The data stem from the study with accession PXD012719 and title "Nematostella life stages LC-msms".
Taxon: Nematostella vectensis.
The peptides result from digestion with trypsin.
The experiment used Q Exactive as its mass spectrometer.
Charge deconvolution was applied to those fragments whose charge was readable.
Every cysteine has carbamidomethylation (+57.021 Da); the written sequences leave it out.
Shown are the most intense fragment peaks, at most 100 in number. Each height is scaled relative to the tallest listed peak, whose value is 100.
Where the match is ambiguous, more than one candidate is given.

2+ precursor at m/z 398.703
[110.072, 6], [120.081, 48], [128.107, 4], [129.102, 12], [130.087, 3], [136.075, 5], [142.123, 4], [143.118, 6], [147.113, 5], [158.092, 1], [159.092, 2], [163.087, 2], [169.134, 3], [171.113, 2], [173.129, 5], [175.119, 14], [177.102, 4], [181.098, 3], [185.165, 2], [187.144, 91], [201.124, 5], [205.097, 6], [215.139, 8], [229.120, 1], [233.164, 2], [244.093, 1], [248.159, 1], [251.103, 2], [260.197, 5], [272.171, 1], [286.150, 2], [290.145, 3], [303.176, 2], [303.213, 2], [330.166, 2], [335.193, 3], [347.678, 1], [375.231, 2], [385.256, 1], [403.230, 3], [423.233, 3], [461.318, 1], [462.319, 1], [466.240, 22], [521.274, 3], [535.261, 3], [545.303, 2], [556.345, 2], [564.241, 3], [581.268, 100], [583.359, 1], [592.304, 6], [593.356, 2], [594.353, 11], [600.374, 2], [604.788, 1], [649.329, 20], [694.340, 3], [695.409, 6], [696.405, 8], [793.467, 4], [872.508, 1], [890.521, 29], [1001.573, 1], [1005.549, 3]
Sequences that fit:
#1 FGAWSTK (fairly high)
Chemical formula: C38H53N9O10 | Calculated monoisotopic mass: 795.3915 Da | Backbone bonds with an ion: 6 of 6 | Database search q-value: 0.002 | Organism: Nematostella vectensis
Fragment ions:
- y1, 147.113
- y2, 248.159
- y3, 335.193
- y4, 521.274
- y5, 592.304
- y6, 649.329
- b2, 205.097
- y1-H2O, 129.102
- y1-NH3, 130.087
- a2, 177.102
- F immonium, 120.081
- W immonium, 159.092